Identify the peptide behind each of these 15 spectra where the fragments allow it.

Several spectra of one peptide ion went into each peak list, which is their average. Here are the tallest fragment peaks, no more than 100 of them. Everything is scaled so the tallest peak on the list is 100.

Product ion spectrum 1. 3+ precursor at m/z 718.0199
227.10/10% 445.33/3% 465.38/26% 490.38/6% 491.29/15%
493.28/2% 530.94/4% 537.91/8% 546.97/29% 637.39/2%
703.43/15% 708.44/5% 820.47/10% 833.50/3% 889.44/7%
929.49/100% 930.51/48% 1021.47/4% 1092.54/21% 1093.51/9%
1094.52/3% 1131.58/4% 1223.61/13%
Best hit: IHDVGAGGLSNAMPELVSDGGR
Posterior probability: 90%
Modified residues: none | Formula: C89H146N28O32S
Ion assignments: 491.29 = y5; 703.43 = y7; 929.49 = y9; 530.94 = y10^2; 1131.58 = y11; 820.47 = b9; 1021.47 = b11; 1092.54 = b12; 546.97 = b12^2; 1223.61 = b13; 889.44 = b10-H2O; 537.91 = b12-H2O^2; 465.38 = b4 or y9^2; 930.51 = y9 M+1; 1093.51 = b12 M+1

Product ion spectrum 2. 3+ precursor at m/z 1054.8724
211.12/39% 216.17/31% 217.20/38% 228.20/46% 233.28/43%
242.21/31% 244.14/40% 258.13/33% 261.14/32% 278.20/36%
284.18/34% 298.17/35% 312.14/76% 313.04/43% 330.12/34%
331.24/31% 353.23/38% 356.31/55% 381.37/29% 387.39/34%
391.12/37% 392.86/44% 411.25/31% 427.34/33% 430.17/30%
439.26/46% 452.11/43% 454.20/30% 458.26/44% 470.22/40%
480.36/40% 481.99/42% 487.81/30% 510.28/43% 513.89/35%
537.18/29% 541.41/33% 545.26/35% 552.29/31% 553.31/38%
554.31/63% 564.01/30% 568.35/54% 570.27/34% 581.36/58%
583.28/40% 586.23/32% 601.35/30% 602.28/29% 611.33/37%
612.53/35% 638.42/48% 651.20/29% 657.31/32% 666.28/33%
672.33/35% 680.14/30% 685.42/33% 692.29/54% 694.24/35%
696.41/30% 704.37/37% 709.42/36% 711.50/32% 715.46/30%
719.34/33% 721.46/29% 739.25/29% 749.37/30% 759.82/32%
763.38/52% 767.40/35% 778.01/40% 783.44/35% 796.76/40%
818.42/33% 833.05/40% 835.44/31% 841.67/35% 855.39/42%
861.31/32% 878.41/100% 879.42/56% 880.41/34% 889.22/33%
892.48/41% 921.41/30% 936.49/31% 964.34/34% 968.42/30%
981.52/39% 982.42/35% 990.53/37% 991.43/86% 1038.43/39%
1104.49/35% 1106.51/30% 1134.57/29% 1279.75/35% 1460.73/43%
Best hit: FLYDTNVGAGLPVIENLQNLLN[Deamidated]AGDELMK
Posterior probability: 90%
Modified residues: deamidation on N22 | Formula: C141H224N34O46S
Ion assignments: 278.20 = y2; 391.12 = y3; 692.29 = y6; 763.38 = y7; 878.41 = y8; 991.43 = y9; 1104.49 = y10; 261.14 = b2; 981.52 = b9; 1038.43 = b10; 1460.73 = b14; 879.42 = y8 M+1

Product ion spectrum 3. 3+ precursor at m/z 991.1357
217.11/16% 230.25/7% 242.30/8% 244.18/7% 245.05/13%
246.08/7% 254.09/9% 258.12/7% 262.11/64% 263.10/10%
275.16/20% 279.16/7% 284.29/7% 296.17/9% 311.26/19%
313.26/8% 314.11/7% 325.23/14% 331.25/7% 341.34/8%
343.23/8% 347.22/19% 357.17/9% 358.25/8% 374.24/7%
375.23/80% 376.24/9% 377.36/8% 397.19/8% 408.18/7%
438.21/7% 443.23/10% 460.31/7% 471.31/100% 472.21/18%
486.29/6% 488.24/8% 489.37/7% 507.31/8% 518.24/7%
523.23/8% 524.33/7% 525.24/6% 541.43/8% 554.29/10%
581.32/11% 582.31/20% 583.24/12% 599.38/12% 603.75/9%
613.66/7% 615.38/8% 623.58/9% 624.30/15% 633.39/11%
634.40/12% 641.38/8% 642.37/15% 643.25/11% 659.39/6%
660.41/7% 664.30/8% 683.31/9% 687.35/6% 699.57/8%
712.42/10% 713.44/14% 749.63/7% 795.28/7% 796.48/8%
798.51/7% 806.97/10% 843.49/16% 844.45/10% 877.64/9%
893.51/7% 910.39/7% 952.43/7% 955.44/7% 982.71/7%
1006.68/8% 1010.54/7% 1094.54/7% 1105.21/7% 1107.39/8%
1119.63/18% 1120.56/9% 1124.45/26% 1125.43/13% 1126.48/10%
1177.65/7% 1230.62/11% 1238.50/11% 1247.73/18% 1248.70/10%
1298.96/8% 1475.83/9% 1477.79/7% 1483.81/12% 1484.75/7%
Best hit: M[Oxidation]NIIN[Deamidated]GGEHADNNVDIQEFMIQPVGAK
Posterior probability: 75%
Other contenders: M[Oxidation]NIINGGEHADN[Deamidated]NVDIQEFMIQPVGAK [15%]; M[Oxidation]NIINGGEHADNN[Deamidated]VDIQEFMIQPVGAK [5%]
Ion assignments for the first candidate: 275.16 = y3; 374.24 = y4; 471.31 = y5; 599.38 = y6; 712.42 = y7; 843.49 = y8; 1119.63 = y10; 1247.73 = y11; 1475.83 = y13; 262.11 = b2; 375.23 = b3; 488.24 = b4; 660.41 = b6; 258.12 = y3-NH3; 581.32 = y6-H2O; 582.31 = y6-NH3; 1230.62 = y11-NH3; 244.18 = b2-H2O; 245.05 = b2-NH3; 347.22 = a3; 460.31 = a4; 955.44 = a9; 357.17 = b3-H2O or y4-NH3; 642.37 = b12^2 or b6-H2O; 376.24 = b3 M+1; 472.21 = y5 M+1; 844.45 = y8 M+1; 1120.56 = y10 M+1; 1248.70 = y11 M+1

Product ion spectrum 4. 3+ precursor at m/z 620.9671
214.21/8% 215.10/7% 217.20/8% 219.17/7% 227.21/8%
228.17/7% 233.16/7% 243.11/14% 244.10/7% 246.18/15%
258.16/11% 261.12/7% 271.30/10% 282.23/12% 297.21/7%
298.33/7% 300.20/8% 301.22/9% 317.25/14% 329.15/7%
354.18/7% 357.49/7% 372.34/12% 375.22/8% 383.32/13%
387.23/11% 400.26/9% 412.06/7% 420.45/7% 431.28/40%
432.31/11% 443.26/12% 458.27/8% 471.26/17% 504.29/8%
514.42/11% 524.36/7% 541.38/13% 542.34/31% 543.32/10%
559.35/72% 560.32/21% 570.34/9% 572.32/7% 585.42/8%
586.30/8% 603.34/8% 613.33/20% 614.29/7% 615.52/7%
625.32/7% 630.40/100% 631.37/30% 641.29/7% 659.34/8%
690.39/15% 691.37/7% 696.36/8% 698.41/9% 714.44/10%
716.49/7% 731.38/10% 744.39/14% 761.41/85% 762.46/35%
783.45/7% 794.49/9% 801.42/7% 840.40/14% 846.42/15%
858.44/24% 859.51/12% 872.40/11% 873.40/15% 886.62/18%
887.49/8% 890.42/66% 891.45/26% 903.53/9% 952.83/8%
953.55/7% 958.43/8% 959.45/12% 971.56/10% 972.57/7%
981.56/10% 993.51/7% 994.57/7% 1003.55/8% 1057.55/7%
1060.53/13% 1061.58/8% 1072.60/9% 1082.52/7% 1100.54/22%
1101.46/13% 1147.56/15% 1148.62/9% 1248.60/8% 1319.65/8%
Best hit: AAN[Deamidated]AGGVATSGLEMAQNAAR
Posterior probability: 99%
Modified residues: deamidation on N3 | Formula: C74H125N25O29S
Ion assignments: 246.18 = y2; 317.25 = y3; 431.28 = y4; 559.35 = y5; 630.40 = y6; 761.41 = y7; 890.42 = y8; 1003.55 = y9; 1060.53 = y10; 1147.56 = y11; 1248.60 = y12; 1319.65 = y13; 258.16 = b3; 329.15 = b4; 443.26 = b6; 542.34 = b7; 613.33 = b8; 714.44 = b9; 801.42 = b10; 858.44 = b11; 971.56 = b12; 1100.54 = b13; 300.20 = y3-NH3; 744.39 = y7-NH3; 872.40 = y8-H2O; 873.40 = y8-NH3; 886.62 = y19-H2O^2; 524.36 = b7-H2O; 696.36 = b9-H2O; 783.45 = b10-H2O; 840.40 = b11-H2O; 953.55 = b12-H2O; 1082.52 = b13-H2O; 301.22 = a4; 432.31 = y4 M+1; 543.32 = b7 M+1; 560.32 = y5 M+1; 614.29 = b8 M+1; 631.37 = y6 M+1; 762.46 = y7 M+1; 859.51 = b11 M+1; 891.45 = y8 M+1; 972.57 = b12 M+1; 1061.58 = y10 M+1; 1101.46 = b13 M+1; 1148.62 = y11 M+1

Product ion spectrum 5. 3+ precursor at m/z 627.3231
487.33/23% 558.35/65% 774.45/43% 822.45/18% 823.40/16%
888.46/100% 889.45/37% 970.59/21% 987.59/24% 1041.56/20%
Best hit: IEGVEFFAVNTDAQALR
Posterior probability: 90%
Modified residues: none | Formula: C84H130N22O27
Ion assignments: 487.33 = y4; 558.35 = y5; 774.45 = y7; 888.46 = y8; 987.59 = y9; 822.45 = b7; 970.59 = y9-NH3; 1041.56 = y10-NH3; 889.45 = y8 M+1

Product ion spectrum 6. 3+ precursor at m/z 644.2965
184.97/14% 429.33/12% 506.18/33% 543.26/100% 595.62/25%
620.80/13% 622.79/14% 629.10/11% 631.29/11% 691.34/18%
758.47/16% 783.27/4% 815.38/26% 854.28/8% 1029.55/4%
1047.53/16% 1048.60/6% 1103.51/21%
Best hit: Q[Gln->pyro-Glu]SLGHGQHGSGSGQSPSPSR
Posterior probability: 90%
Modified residues: cyclisation to pyroglutamate on Q1 | Formula: C77H119N29O30
Ion assignments: 543.26 = y5; 758.47 = y7; 815.38 = y8; 1103.51 = y12; 620.80 = y13^2; 506.18 = b5; 691.34 = b7; 1029.55 = b11

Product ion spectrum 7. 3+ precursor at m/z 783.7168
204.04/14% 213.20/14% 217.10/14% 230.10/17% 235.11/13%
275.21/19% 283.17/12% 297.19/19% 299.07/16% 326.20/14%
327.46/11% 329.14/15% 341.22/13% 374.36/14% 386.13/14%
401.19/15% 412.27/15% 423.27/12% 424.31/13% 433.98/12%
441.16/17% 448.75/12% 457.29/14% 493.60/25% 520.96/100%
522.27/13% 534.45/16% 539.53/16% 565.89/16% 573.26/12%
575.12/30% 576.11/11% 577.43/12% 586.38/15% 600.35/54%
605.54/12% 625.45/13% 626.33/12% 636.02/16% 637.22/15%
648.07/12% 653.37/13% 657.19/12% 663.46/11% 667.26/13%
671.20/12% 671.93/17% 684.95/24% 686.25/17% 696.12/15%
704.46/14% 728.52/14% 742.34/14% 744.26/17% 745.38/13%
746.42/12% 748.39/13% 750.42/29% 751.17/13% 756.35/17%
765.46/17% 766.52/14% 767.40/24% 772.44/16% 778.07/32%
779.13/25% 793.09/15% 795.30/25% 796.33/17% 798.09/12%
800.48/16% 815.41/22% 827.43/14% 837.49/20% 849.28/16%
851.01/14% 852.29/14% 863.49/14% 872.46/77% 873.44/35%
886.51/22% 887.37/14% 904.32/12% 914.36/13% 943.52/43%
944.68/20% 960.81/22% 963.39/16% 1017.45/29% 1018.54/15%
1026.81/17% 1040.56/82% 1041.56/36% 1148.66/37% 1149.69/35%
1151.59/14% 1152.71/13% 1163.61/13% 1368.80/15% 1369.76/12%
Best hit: ASLNEQGFGLYEPAGGSAPDIAGK
Posterior probability: 90%
Modified residues: none | Formula: C103H157N27O36
Ion assignments: 204.04 = y2; 275.21 = y3; 600.35 = y6; 815.41 = y9; 872.46 = y10; 943.52 = y11; 1040.56 = y12; 520.96 = y12^2; 386.13 = b4; 1017.45 = b10; 653.37 = y7-H2O; 778.07 = precursor-H2O^3; 873.44 = y10 M+1; 944.68 = y11 M+1; 1018.54 = b10 M+1; 1041.56 = y12 M+1

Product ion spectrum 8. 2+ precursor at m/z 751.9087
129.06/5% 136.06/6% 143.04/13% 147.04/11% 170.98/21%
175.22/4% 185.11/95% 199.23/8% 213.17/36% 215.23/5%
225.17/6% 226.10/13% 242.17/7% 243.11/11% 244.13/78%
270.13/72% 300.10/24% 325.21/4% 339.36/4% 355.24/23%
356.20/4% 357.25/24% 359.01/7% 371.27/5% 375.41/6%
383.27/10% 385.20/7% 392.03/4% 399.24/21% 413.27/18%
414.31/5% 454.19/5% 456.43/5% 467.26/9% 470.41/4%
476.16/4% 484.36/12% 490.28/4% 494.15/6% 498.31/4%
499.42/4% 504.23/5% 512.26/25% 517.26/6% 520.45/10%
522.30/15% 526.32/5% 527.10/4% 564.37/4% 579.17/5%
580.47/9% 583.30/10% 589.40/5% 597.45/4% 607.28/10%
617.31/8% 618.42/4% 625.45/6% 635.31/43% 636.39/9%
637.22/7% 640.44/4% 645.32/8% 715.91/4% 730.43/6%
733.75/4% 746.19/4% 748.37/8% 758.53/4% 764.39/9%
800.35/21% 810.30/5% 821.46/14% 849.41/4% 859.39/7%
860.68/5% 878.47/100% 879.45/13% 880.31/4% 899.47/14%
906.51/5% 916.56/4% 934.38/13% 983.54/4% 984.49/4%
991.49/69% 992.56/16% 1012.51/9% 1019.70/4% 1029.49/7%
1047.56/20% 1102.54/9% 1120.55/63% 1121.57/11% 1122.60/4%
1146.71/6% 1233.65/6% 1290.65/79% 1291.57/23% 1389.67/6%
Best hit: IVGLEIGADDYIPK
Posterior probability: 80%
Other contenders: VLGLELGADDYLPK [20%]
Ion assignments for the first candidate: 147.04 = y1; 244.13 = y2; 357.25 = y3; 520.45 = y4; 635.31 = y5; 821.46 = y7; 878.47 = y8; 991.49 = y9; 1120.55 = y10; 1233.65 = y11; 1290.65 = y12; 1389.67 = y13; 213.17 = b2; 270.13 = b3; 383.27 = b4; 512.26 = b5; 625.45 = b6; 983.54 = b10; 1146.71 = b11; 129.06 = y1-H2O; 226.10 = y2-H2O; 1102.54 = y10-H2O; 607.28 = b6-H2O; 185.11 = a2; 242.17 = a3; 355.24 = a4; 484.36 = a5; 597.45 = a6; 136.06 = Y immonium; 636.39 = y5 M+1; 879.45 = y8 M+1; 992.56 = y9 M+1; 1121.57 = y10 M+1; 1291.57 = y12 M+1

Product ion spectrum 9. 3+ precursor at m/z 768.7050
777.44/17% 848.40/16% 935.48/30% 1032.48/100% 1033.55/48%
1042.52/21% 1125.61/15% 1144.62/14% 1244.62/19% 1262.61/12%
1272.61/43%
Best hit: FRPSYFPFTEPSAEVDVMGK
Posterior probability: 80%
Other contenders: FRPSYFPFTEPSAEVN[Deamidated]VMGK [10%]
Ion assignments for the first candidate: 777.44 = y7; 848.40 = y8; 935.48 = y9; 1032.48 = y10; 1262.61 = y12; 1042.52 = b8; 1272.61 = b10; 1144.62 = y11-NH3; 1125.61 = b9-H2O; 1244.62 = y12-H2O or a10; 1033.55 = y10 M+1

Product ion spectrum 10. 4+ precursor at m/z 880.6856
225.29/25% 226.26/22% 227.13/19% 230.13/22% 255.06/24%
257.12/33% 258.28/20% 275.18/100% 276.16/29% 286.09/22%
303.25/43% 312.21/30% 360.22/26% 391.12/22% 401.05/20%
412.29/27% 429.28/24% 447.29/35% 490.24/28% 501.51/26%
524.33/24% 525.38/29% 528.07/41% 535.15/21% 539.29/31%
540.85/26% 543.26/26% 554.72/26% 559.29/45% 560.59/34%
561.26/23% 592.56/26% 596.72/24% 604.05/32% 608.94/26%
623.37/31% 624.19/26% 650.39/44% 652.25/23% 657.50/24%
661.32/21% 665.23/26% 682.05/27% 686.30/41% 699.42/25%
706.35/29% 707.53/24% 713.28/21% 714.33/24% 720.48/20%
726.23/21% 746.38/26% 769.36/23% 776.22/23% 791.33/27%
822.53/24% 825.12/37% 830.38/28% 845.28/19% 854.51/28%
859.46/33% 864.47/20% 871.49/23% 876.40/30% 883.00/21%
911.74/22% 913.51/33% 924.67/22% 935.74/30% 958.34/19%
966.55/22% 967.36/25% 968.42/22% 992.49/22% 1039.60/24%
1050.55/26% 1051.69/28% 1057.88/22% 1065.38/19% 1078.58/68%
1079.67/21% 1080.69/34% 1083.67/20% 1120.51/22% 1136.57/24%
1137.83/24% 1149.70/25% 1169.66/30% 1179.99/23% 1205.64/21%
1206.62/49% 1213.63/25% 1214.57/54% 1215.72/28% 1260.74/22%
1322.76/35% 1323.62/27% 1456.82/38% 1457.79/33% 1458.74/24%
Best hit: LVVLGGPAMNIGLGGGAASSMASGQSDADLDFASVQR
Posterior probability: 90%
Modified residues: none | Formula: C148H243N43O52S2
Ion assignments: 303.25 = y2; 560.59 = y5; 822.53 = y7; 935.74 = y8; 1050.55 = y9; 1057.88 = y21^2; 312.21 = b3; 539.29 = b6; 876.40 = precursor-H2O^4

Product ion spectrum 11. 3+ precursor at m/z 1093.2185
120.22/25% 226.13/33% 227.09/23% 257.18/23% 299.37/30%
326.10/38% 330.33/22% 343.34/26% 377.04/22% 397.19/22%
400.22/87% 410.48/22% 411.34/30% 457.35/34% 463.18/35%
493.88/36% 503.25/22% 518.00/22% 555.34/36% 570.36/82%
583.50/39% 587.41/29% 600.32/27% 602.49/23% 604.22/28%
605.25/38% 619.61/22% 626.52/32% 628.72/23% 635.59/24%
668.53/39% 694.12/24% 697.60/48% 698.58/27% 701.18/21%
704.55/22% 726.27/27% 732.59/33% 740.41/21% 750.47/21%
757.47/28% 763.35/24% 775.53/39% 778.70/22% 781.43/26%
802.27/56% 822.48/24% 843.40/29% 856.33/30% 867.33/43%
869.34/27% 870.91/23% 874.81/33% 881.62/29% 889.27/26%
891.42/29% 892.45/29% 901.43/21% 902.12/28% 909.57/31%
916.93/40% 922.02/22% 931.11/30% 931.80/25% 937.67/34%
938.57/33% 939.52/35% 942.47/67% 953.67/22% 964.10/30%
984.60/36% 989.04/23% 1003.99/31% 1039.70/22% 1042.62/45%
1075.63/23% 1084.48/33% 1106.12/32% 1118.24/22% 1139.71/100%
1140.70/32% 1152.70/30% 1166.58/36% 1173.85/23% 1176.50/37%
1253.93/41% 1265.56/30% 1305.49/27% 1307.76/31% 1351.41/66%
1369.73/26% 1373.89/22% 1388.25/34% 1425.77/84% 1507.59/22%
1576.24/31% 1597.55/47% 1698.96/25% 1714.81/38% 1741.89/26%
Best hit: GVSFFN[Deamidated]SVGGNVVAQVTGMGDNPSLSELIGPVK
Posterior probability: 85%
Modified residues: deamidation on N6 | Formula: C144H229N37O48S
Ion assignments: 343.34 = y3; 400.22 = y4; 257.18 = y5^2; 626.52 = y6; 1042.62 = y10; 1139.71 = y11; 570.36 = y11^2; 1425.77 = y14; 1714.81 = y17; 1106.12 = y22^2; 740.41 = b7; 1166.58 = b12; 1265.56 = b13; 226.13 = b3-H2O; 1003.99 = b21-H2O^2; 120.22 = F immonium; 1140.70 = y11 M+1

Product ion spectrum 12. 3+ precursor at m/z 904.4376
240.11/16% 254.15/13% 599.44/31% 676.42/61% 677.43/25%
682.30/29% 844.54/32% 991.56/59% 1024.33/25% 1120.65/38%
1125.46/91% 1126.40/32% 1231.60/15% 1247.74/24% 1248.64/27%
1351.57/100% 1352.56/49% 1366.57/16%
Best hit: IIN[Deamidated]GGEHADN[Deamidated]NVDIQEFMIQPVGAK
Posterior probability: 30%
Other contenders: IIN[Deamidated]GGEHADNN[Deamidated]VDIQEFMIQPVGAK [25%]; IINGGEHADN[Deamidated]N[Deamidated]VDIQEFMIQPVGAK [5%]
Ion assignments for the first candidate: 599.44 = y6; 1247.74 = y11; 1351.57 = b13; 676.42 = b13^2; 991.56 = b18-H2O^2; 1352.56 = b13 M+1

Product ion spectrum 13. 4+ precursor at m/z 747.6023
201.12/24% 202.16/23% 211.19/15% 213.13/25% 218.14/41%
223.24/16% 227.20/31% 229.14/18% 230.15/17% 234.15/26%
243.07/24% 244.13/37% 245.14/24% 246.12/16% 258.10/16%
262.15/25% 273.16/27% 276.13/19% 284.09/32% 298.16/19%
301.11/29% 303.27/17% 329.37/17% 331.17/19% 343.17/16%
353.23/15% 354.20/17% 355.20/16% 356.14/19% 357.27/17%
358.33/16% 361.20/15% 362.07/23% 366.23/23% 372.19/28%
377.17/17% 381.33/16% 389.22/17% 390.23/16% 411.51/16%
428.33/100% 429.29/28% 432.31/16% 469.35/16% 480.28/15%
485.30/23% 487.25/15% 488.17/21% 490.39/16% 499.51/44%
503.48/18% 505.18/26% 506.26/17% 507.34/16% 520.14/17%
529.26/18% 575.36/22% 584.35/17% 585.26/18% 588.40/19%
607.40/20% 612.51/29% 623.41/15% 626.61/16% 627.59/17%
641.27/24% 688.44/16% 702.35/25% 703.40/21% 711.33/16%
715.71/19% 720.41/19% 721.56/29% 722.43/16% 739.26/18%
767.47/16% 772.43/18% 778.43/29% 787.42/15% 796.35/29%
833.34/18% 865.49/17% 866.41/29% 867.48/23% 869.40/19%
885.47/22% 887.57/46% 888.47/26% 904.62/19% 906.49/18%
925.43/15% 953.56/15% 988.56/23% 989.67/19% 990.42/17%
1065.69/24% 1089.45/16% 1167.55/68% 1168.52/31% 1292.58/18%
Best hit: GANFDKYAGQDIVSNASC[Carbamidomethyl]TTN[Deamidated]C[Carbamidomethyl]LAPLAK
Posterior probability: 98%
Modified residues: carbamidomethylation on C18, deamidation on N21 and carbamidomethylation on C22 | Formula: C126H199N35O45S2
Ion assignments: 218.14 = y2; 331.17 = y3; 428.33 = y4; 499.51 = y5; 612.51 = y6; 772.43 = y7; 887.57 = y8; 988.56 = y9; 1089.45 = y10; 243.07 = b3; 505.18 = b5; 796.35 = b7; 1167.55 = b11; 584.35 = b11^2; 372.19 = b4-H2O; 487.25 = b5-H2O; 488.17 = b5-NH3; 778.43 = b7-H2O; 906.49 = b9-H2O; 429.29 = y4 M+1; 888.47 = y8 M+1; 989.67 = y9 M+1; 1168.52 = b11 M+1

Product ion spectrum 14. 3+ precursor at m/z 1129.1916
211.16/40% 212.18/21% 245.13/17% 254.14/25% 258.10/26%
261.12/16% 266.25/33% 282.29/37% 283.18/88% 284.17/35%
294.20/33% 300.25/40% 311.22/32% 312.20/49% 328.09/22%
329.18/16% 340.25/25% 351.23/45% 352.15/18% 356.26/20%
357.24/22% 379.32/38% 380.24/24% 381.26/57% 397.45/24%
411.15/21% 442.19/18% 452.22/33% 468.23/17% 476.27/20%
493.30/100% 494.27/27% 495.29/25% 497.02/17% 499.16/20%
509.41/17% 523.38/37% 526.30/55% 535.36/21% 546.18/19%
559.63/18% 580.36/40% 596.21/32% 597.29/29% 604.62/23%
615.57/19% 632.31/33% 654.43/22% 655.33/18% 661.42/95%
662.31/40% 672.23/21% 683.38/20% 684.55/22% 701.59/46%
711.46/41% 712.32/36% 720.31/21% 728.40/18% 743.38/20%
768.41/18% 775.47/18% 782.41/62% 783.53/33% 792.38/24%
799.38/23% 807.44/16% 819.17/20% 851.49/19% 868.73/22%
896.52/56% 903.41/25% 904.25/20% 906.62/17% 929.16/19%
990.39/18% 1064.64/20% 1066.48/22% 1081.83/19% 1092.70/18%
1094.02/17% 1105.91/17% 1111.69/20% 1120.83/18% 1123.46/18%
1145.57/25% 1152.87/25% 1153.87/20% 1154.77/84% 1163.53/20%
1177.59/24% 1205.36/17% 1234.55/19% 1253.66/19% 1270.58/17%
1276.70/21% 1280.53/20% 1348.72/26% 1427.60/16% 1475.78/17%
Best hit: ADPLEQGAGDQGLMFGYATNETDVLMPAPITY
Posterior probability: 90%
Modified residues: none | Formula: C149H225N35O51S2
Ion assignments: 283.18 = y2; 493.30 = y4; 661.42 = y6; 792.38 = y7; 526.30 = b5; 654.43 = b6; 711.46 = b7; 782.41 = b8; 683.38 = a7; 1123.46 = precursor-H2O^3; 494.27 = y4 M+1; 662.31 = y6 M+1; 783.53 = b8 M+1

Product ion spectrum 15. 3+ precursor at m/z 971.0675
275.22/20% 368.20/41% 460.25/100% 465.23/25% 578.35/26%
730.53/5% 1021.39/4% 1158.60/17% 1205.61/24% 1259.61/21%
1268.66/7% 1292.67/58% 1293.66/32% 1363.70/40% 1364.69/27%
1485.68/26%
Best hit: EDGYETIMVNC[Carbamidomethyl]NPETVSTDYDTSDR
Posterior probability: 60%
Ion assignments: 1158.60 = y10; 1259.61 = y11; 1485.68 = y13; 465.23 = b4; 460.25 = y4-H2O

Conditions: Sample source (organism): Escherichia coli. Frag. method: HCD. Fragment m/z values are accurate only to about 0.5.